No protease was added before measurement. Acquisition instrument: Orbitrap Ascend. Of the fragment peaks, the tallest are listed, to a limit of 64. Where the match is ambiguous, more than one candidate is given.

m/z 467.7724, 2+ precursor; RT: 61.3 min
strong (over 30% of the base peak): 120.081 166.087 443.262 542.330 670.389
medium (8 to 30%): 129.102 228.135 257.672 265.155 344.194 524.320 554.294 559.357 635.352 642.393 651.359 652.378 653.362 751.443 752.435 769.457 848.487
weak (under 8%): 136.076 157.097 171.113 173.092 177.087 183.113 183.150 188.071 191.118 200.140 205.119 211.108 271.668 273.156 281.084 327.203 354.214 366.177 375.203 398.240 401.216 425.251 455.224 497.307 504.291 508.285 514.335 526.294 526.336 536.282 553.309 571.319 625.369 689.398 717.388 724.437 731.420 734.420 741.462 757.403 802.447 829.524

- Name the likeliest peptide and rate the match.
  GSKAVVQVF (prob. 99%)

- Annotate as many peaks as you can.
  b7 670.389, imm(F) 120.081, y1 166.087, b6 542.330, b5 443.262, b7-NH3 653.362, b8 769.457, y2 265.155, a7 642.393, b7-H2O 652.378, int(VQ) 228.135, b6-H2O 524.320, b8-H2O 751.443, b4 344.194, b8-NH3 752.435, a6 514.335, b6++ 271.668, int(VVQ) 327.203, y3-H2O 375.203, int(AVVQ) 398.240, b3 273.156, b5-H2O 425.251, a8 741.462, int(AV) 171.113, int(KA) 200.140

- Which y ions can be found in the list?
  y1 and y2.

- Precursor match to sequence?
  Against the calculated m/z of 467.7715, the error is +2.0 ppm.

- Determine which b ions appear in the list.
  b3, b4, b5, b6, b7 and b8.